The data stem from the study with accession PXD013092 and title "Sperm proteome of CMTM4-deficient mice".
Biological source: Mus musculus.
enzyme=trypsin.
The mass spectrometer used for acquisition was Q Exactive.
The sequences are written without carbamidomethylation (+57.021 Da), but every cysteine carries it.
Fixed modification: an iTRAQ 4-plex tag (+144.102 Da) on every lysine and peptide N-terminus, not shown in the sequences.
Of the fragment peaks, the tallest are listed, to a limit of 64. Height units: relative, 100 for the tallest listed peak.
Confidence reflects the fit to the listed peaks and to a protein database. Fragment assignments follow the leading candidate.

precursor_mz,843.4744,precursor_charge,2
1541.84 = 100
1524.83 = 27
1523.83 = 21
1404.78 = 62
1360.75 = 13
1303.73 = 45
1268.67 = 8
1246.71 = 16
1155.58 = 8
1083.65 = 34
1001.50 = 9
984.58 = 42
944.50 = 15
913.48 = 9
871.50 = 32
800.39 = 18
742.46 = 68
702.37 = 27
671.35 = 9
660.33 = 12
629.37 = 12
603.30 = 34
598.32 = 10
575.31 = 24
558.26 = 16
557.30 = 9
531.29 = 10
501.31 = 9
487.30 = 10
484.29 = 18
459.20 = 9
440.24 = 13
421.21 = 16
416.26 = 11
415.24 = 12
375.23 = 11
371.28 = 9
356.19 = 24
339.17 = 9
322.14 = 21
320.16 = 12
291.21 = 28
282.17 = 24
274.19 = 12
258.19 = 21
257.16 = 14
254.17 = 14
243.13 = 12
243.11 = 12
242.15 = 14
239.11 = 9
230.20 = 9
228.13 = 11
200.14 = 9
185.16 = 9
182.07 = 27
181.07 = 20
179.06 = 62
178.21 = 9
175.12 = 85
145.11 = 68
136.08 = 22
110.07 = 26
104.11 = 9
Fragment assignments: 175.12 is y1 | 274.19 is y2 | 501.31 is y4 | 629.37 is y5 | 742.46 is y6 | 871.50 is y7 | 984.58 is y8 | 1083.65 is y9 | 1246.71 is y10 | 1303.73 is y11 | 1404.78 is y12 | 282.17 is b1 | 440.24 is b3 | 603.30 is b4 | 702.37 is b5 | 944.50 is b7 | 257.16 is y2-NH3 | 484.29 is y4-NH3 | 254.17 is a1 | 575.31 is a4 | 200.14 is internal NI-CO | 228.13 is internal NI | 242.15 is internal LQ | 243.11 is internal QN | 243.13 is internal IE | 320.16 is internal GYV | 322.14 is internal TGY | 356.19 is internal LQN | 421.21 is internal TGYV | 110.07 is imm(H) | 136.08 is imm(Y) | 145.11 is whole tag
Candidate: HTGYVIELQNIVR, 99%
Modifications: only the fixed ones
Error: -2.4 ppm
Share of listed intensity explained: 60%
Source protein: Glutamine--tRNA ligase (Qars1, Q8BML9)
Position in protein: 640-652
Taxon: Mus musculus
Measured neutral mass: 1684.934 Da
Residues whose order the peaks leave open: N10-I11